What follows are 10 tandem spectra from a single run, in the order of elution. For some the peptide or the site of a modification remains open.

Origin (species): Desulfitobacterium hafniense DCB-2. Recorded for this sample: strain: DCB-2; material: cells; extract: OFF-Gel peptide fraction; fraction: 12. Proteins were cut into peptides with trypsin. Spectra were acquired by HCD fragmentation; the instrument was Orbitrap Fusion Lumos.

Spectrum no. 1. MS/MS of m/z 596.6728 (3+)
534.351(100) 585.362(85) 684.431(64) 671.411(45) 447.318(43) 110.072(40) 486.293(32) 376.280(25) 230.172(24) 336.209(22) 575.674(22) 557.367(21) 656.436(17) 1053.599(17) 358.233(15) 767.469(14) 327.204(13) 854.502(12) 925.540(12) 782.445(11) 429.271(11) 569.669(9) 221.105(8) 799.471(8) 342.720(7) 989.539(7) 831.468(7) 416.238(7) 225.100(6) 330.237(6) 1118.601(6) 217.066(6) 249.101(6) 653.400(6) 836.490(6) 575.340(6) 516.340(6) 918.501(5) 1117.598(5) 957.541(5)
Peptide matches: {"(+229.16)-QAGVVM(+15.99)SAQHSAK(+229.16)": 0.99}
Molecular formula: C70[13C]8H132N20[15N]2O23S
What each peak is: 376.280 [y1 +K(+229.16)], 447.318 [y2 +A], 534.351 [y3 +S], 671.411 [y4 +H], 336.209 [y4^2], 799.471 [y5 +Q], 957.541 [y7 +SA], 358.233 [b1 +(+229.16)-Q], 429.271 [b2 +A], 486.293 [b3 +G], 585.362 [b4 +V], 684.431 [b5 +V], 831.468 [b6 +M(+15.99)], 918.501 [b7 +S], 989.539 [b8 +A], 1117.598 [b9 +Q], 516.340 [y3-H2O], 653.400 [y4-H2O], 327.204 [y4-H2O^2], 782.445 [y5-NH3], 767.469 [b6-CH4SO], 854.502 [b7-CH4SO], 925.540 [b8-CH4SO], 1053.599 [b9-CH4SO], 330.237 [a1], 557.367 [a4], 656.436 [a5], 575.340 [precursor-CH4SO^3], 225.100 [internal HS], 110.072 [H immonium], 230.172 [whole tag], 1118.601 [b9 13C]

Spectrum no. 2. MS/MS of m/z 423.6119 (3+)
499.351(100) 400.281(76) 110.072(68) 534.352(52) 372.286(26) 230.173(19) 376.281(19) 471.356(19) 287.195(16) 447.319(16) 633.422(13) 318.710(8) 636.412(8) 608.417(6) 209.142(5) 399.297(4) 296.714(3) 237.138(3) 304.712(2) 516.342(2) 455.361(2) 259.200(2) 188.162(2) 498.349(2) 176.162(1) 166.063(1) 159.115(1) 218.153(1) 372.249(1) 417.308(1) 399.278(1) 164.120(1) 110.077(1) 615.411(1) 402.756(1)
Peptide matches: {"(+229.16)-GIVHVSAK(+229.16)": 0.99}
Molecular formula: C52[13C]8H103N13[15N]2O14
What each peak is: 376.281 [y1 +K(+229.16)], 447.319 [y2 +A], 534.352 [y3 +S], 633.422 [y4 +V], 287.195 [b1 +(+229.16)-G], 400.281 [b2 +I], 499.351 [b3 +V], 636.412 [b4 +H], 318.710 [b4^2], 516.342 [y3-H2O], 615.411 [y4-H2O], 402.756 [b6-H2O^2], 259.200 [a1], 372.286 [a2], 471.356 [a3], 608.417 [a4], 209.142 [internal VH-CO], 237.138 [internal VH], 110.072 [H immonium], 230.173 [whole tag]

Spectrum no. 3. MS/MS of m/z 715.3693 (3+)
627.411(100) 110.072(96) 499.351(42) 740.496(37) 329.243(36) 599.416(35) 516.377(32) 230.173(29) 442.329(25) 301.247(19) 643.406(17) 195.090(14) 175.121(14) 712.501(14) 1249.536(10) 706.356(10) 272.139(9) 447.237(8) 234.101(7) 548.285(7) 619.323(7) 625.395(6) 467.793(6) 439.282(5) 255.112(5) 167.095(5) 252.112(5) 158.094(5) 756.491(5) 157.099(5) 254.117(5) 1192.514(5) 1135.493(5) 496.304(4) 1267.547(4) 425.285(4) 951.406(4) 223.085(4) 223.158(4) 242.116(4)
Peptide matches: {"(+229.16)-VLGQLHGGP(+15.99)SSC(+57.02)SATGTNR": 0.70}
What each peak is: 175.121 [y1 +R], 447.237 [y4 +GTN], 548.285 [y5 +T], 619.323 [y6 +A], 706.356 [y7 +S], 1267.547 [y13], 329.243 [b1 +(+229.16)-V], 442.329 [b2 +L], 499.351 [b3 +G], 627.411 [b4 +Q], 740.496 [b5 +L], 439.282 [b6^2 +H], 467.793 [b7^2 +G], 496.304 [b8^2 +G], 158.094 [y1-NH3], 272.139 [y2-NH3], 1135.493 [y11-H2O], 1192.514 [y12-H2O], 1249.536 [y13-H2O], 301.247 [a1], 599.416 [a4], 712.501 [a5], 167.095 [internal HG-CO], 195.090 [internal HG], 252.112 [internal HGG], 110.072 [H immonium], 230.173 [whole tag]

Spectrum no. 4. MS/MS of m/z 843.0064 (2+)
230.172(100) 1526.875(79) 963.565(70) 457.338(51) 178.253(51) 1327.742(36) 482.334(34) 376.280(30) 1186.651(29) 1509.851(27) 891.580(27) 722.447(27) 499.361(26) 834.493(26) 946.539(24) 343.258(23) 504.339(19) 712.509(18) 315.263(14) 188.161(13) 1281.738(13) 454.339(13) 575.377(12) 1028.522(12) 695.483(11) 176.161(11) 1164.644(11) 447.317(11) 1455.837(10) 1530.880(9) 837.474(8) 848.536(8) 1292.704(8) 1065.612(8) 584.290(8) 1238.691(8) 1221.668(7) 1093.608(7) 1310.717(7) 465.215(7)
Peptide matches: {"(+229.16)-LRPVH(+15.99)DFAGAK(+229.16)": 0.70}
What each peak is: 376.280 [y1 +K(+229.16)], 447.317 [y2 +A], 504.339 [y3 +G], 575.377 [y4 +A], 722.447 [y5 +F], 837.474 [y6 +D], 1186.651 [y9 +PVH(+15.99)], 343.258 [b1 +(+229.16)-L], 499.361 [b2 +R], 695.483 [b4 +PV], 848.536 [b5 +H(+15.99)], 963.565 [b6 +D], 1238.691 [b9 +FAG], 482.334 [b2-NH3], 946.539 [b6-NH3], 1093.608 [b7-NH3], 1164.644 [b8-NH3], 1221.668 [b9-NH3], 1292.704 [b10-NH3], 315.263 [a1], 834.493 [precursor-NH3^2], 465.215 [internal PVH(+15.99)D], 230.172 [whole tag]

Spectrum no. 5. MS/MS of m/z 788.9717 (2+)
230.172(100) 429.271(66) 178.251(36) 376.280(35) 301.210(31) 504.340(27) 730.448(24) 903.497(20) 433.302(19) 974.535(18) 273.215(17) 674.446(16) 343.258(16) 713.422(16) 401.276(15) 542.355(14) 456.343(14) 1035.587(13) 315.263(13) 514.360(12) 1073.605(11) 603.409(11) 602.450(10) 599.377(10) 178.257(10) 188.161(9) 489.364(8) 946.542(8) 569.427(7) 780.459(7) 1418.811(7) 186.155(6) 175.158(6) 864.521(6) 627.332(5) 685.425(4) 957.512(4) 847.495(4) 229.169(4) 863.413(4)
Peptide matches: {"(+229.16)-AQIGNW(+3.99)AVAGK(+229.16)": 0.90}
Molecular formula: C65[13C]8H119N17[15N]2O19
What each peak is: 376.280 [y1 +K(+229.16)], 433.302 [y2 +G], 504.340 [y3 +A], 603.409 [y4 +V], 674.446 [y5 +A], 864.521 [y6 +W(+3.99)], 1035.587 [y8 +GN], 301.210 [b1 +(+229.16)-A], 429.271 [b2 +Q], 542.355 [b3 +I], 599.377 [b4 +G], 713.422 [b5 +N], 903.497 [b6 +W(+3.99)], 974.535 [b7 +A], 1073.605 [b8 +V], 847.495 [y6-NH3], 957.512 [b7-NH3], 273.215 [a1], 401.276 [a2], 514.360 [a3], 685.425 [a5], 946.542 [a7], 780.459 [precursor-NH3^2], 230.172 [whole tag]

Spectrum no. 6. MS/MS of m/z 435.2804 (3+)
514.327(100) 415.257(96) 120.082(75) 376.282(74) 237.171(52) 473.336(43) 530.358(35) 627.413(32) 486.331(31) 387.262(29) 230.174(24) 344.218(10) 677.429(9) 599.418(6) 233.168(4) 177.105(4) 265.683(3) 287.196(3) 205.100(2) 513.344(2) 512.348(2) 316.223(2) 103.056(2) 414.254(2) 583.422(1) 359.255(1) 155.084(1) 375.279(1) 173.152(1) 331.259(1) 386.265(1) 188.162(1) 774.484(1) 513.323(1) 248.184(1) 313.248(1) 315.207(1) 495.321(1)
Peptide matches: {"(+229.16)-GGAVLFGPK(+229.16)": 0.99}
Molecular formula: C56[13C]8H104N12[15N]2O14
What each peak is: 376.282 [y1 +K(+229.16)], 473.336 [y2 +P], 237.171 [y2^2], 530.358 [y3 +G], 265.683 [y3^2], 677.429 [y4 +F], 287.196 [b1 +(+229.16)-G], 344.218 [b2 +G], 415.257 [b3 +A], 514.327 [b4 +V], 627.413 [b5 +L], 774.484 [b6 +F], 359.255 [y1-NH3], 512.348 [y3-H2O], 316.223 [a2], 387.262 [a3], 486.331 [a4], 599.418 [a5], 155.084 [internal GP], 177.105 [internal FG-CO], 205.100 [internal FG], 120.082 [F immonium], 230.174 [whole tag]

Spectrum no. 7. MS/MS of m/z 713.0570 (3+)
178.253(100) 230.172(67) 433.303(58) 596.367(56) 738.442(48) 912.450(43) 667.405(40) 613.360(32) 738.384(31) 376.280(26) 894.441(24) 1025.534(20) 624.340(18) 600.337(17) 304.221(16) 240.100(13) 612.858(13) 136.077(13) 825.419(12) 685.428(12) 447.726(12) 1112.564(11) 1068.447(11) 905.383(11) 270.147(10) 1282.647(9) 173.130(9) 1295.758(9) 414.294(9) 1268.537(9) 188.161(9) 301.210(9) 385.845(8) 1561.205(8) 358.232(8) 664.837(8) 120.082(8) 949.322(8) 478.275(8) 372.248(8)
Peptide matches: {"(+229.16)-GW(+3.99)FNSSLSTSVAAYGK(+229.16)": 0.85}
Molecular formula: C91[13C]8H151N21[15N]2O29
What each peak is: 376.280 [y1 +K(+229.16)], 433.303 [y2 +G], 596.367 [y3 +Y], 667.405 [y4 +A], 738.442 [y5 +A], 613.360 [y10^2], 624.340 [b3 +(+229.16)-GW(+3.99)F], 738.384 [b4 +N], 825.419 [b5 +S], 912.450 [b6 +S], 1025.534 [b7 +L], 1112.564 [b8 +S], 894.441 [b6-H2O], 1282.647 [b10-H2O], 120.082 [F immonium], 136.077 [Y immonium], 230.172 [whole tag]

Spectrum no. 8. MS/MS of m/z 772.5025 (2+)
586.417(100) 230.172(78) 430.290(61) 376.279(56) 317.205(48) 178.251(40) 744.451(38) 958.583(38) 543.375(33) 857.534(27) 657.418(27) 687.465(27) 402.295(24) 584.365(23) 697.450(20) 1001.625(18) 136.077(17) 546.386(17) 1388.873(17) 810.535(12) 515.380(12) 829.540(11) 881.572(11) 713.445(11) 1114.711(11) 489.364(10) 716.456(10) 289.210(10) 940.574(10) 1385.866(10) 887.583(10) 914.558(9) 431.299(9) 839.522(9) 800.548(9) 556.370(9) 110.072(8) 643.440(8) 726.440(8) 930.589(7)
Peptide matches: {"(+229.16)-SLINSLTPLK(+229.16)": 0.99}
Molecular formula: C65[13C]8H128N14[15N]2O19
What each peak is: 376.279 [y1 +K(+229.16)], 489.364 [y2 +L], 586.417 [y3 +P], 687.465 [y4 +T], 800.548 [y5 +L], 887.583 [y6 +S], 1001.625 [y7 +N], 1114.711 [y8 +I], 317.205 [b1 +(+229.16)-S], 430.290 [b2 +L], 543.375 [b3 +I], 657.418 [b4 +N], 744.451 [b5 +S], 857.534 [b6 +L], 958.583 [b7 +T], 726.440 [b5-H2O], 839.522 [b6-H2O], 940.574 [b7-H2O], 289.210 [a1], 402.295 [a2], 515.380 [a3], 716.456 [a5], 829.540 [a6], 930.589 [a7], 230.172 [whole tag]

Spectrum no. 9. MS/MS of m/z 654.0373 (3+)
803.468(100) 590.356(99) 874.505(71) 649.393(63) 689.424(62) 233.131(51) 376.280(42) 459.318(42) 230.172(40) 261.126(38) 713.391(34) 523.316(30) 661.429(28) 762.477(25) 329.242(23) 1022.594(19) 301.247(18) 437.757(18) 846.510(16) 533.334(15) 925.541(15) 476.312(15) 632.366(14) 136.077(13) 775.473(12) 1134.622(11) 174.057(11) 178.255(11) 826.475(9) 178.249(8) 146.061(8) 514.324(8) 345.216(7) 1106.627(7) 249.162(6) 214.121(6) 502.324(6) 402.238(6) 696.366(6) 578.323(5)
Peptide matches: {"(+229.16)-VFGGVNAPYIW(+3.99)M(+15.99)K(+229.16)": 0.90}
Molecular formula: C87[13C]8H144N18[15N]2O22S
What each peak is: 376.280 [y1 +K(+229.16)], 523.316 [y2 +M(+15.99)], 713.391 [y3 +W(+3.99)], 826.475 [y4 +I], 329.242 [b1 +(+229.16)-V], 476.312 [b2 +F], 533.334 [b3 +G], 590.356 [b4 +G], 689.424 [b5 +V], 803.468 [b6 +N], 874.505 [b7 +A], 1134.622 [b9 +PY], 459.318 [y2-CH4SO], 649.393 [y3-CH4SO], 696.366 [y3-NH3], 762.477 [y4-CH4SO], 925.541 [y5-CH4SO], 1022.594 [y6-CH4SO], 301.247 [a1], 661.429 [a5], 775.473 [a6], 846.510 [a7], 1106.627 [a9], 214.121 [internal VN], 233.131 [internal PY-CO], 261.126 [internal PY], 136.077 [Y immonium], 230.172 [whole tag]

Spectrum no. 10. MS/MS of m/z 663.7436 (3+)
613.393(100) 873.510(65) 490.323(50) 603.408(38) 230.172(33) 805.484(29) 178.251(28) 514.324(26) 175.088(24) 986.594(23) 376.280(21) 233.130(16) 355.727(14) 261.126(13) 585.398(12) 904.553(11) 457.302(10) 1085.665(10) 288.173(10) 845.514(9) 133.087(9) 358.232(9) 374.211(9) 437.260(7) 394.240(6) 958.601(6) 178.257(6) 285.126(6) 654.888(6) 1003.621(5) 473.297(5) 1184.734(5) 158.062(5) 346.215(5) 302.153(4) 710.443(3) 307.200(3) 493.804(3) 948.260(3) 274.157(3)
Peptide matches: {"(+229.16)-QVGVPYIVVW(+15.99)LNK(+229.16)": 0.90}
Molecular formula: C90[13C]8H155N19[15N]2O22
What each peak is: 376.280 [y1 +K(+229.16)], 490.323 [y2 +N], 603.408 [y3 +L], 805.484 [y4 +W(+15.99)], 904.553 [y5 +V], 1003.621 [y6 +V], 358.232 [b1 +(+229.16)-Q], 457.302 [b2 +V], 514.324 [b3 +G], 613.393 [b4 +V], 710.443 [b5 +P], 873.510 [b6 +Y], 986.594 [b7 +I], 1085.665 [b8 +V], 1184.734 [b9 +V], 473.297 [y2-NH3], 585.398 [y3-H2O], 493.804 [y6-NH3^2], 845.514 [a6], 958.601 [a7], 233.130 [internal PY-CO], 261.126 [internal PY], 274.157 [internal VW(+15.99)-CO], 302.153 [internal VW(+15.99)], 374.211 [internal PYI], 230.172 [whole tag]